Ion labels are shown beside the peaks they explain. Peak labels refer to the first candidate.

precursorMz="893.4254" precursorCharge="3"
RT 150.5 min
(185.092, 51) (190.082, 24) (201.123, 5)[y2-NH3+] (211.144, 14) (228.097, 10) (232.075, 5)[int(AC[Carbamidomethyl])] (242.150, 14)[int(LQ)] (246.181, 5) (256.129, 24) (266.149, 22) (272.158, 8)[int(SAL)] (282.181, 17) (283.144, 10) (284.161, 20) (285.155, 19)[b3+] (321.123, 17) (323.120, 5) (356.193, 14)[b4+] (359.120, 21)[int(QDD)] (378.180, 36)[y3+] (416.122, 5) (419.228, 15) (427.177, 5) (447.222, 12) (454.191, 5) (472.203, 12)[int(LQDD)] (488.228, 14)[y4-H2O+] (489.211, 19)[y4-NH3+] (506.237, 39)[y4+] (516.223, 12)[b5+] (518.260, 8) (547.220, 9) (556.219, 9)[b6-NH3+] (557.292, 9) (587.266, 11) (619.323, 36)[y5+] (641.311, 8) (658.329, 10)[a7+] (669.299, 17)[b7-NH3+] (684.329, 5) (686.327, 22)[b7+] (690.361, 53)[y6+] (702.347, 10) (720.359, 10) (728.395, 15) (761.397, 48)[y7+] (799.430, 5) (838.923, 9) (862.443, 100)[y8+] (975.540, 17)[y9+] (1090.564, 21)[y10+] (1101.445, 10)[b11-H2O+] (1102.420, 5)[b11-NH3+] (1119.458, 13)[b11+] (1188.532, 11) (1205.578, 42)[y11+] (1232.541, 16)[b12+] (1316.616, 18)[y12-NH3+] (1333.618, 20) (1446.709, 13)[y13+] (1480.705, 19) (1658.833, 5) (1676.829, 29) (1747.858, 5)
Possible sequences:
#1 AVNAC[Carbamidomethyl]GIN[Deamidated]C[Carbamidomethyl]SALLQDDITAAIQC[Carbamidomethyl]AK 90%
Modified residues: carbamidomethylation on C5, deamidation on N8, carbamidomethylation on C9 and carbamidomethylation on C23; Chemical formula: C109H184N32O40S3; Calculated mass: 2677.2510 Da; Explained intensity: 60%; Bonds covered: 15 of 24

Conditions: Digestion protease: trypsin. The instrument was Q Exactive Plus.